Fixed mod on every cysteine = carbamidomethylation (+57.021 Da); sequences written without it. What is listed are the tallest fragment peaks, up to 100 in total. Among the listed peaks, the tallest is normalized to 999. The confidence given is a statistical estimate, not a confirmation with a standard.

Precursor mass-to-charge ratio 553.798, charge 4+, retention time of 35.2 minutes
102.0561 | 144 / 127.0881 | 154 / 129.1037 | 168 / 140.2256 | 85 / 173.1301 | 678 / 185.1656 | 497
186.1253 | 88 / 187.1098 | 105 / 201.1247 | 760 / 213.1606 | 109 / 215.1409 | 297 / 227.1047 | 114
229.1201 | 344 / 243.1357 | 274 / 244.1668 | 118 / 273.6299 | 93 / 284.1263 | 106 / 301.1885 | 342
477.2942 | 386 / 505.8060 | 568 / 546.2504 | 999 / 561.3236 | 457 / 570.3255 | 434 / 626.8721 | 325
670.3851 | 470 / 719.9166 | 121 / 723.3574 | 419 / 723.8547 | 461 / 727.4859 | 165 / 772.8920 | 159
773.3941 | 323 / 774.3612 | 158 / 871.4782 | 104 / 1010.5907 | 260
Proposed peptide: LDIETSDVSLEGPEGKLKGPK
Conf.: 99%
Not ruled out: none
PTMs: none; Monoisotopic mass: 2211.1634 Da; Intensity explained: 61%; Protein: AHNAK nucleoprotein (Ahnak, E9Q616); Location: 1161-1181; Species: Mus musculus; Precursor neutral mass: 2211.163 Da
Assignments: 102.06: imm E | 129.10: y1-H2O | 186.13: int(GK) | 187.11: int(VS) | 201.12: a2 | 215.14: y4 2+ | 227.10: int(PE) | 229.12: b2 | 243.14: int(IE) | 244.17: y2 | 284.13: int(EGP) | 301.19: y3 | 477.29: y9 2+ | 505.81: y10 2+ | 561.32: y11-H2O 2+ | 570.33: y11 2+ | 626.87: y12 2+ | 670.39: y13 2+ | 719.92: y14 2+ | 727.49: y7 | 774.36: b7 | 871.48: y17 2+ | 1010.59: y10

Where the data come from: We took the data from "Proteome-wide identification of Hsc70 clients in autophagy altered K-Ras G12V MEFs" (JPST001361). The sample was sourced from Mus musculus. Sample details: strain: mouse embryonic fibroblasts, K-Ras G12V; material: cells; extract: Hsc70 co-immunoprecipitation. The enzyme used for digestion was trypsin. The instrument was Q Exactive.